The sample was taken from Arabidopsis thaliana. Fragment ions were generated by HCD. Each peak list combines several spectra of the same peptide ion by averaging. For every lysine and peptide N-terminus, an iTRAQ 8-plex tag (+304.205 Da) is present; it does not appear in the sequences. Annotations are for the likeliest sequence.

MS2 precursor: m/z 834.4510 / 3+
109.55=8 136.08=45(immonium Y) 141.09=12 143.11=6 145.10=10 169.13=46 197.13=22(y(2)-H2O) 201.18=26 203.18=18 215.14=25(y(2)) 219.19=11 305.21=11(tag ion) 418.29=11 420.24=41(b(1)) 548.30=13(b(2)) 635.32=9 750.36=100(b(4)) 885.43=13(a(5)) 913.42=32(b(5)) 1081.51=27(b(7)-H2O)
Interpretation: DQSDYVSIPVEGPYKPV, probability 0.90
Theoretical neutral mass: 2500.3311 Da
Matched intensity: 67%
Bond coverage: 5 of 16
Stretches of unproven order: S3-D4, V6-K15, P16-V17